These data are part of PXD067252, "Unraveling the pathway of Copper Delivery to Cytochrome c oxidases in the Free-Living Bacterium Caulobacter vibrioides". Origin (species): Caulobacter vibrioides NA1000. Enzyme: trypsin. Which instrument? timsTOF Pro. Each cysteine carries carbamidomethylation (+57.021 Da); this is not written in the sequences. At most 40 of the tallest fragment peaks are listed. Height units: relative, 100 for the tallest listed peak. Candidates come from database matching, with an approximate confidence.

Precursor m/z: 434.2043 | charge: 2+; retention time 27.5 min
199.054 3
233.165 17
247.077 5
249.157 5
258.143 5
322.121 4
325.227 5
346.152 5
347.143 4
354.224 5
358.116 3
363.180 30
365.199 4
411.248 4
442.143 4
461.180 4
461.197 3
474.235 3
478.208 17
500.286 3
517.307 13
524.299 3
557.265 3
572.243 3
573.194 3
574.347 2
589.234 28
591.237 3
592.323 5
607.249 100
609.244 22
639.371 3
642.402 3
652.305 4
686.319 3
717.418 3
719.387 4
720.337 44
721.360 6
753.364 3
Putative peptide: FLEDMGR (high)
Modified residues: none | Formula: C37H58N10O12S | Precursor error: -1.8 ppm | Explained intensity: 64% | Bonds covered: 4 of 6 | Protein match: Glutathionylspermidine synthase family (CCNA_02446, A0A0H3CAN6) | Position in protein: 190-196 | Neutral mass: 866.394 Da | Order taken from the database: M5-R7
What each peak is: {"233.165": "a2", "247.077": "int. DM", "346.152": "y3-NH3", "363.180": "y3", "461.180": "y4-NH3", "478.208": "y4", "589.234": "y5-H2O", "607.249": "y5", "720.337": "y6"}